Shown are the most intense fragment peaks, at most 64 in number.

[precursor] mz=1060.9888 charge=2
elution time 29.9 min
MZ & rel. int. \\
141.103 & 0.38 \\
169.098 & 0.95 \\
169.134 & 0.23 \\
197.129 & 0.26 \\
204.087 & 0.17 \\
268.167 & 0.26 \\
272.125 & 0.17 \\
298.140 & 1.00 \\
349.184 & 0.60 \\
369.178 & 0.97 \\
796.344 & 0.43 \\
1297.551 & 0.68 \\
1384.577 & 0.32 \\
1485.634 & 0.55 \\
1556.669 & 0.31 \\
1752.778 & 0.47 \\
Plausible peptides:
1. PAEAPVATSPTSTDSTSGDSSR [0.90]
PTMs: none
Chemical formula: C84H137N25O39
Theoretical neutral mass: 2119.9505 Da
Explained intensity: 98%
Bonds covered: 9 of 21
Observed mass: 2119.963 Da
Order taken from the database: P1-A2, P5-V6, P10-D14, S15-D19, S20-R22
Peak annotations:
141.103,a2
169.098,b2
169.134,PV-28 internal
197.129,PV internal
268.167,APV internal
272.125,AEA internal
298.140,b3
349.184,y3
369.178,b4
796.344,y8
1297.551,y13
1384.577,y14
1485.634,y15
1556.669,y16
1752.778,y18

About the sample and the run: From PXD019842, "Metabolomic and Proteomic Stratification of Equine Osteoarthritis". The analysed material came from Equus caballus. The sample: material: synovial fluid; extract: ProteoMiner depleted. Peptides were produced with trypsin as the protease. Acquired on Q Exactive.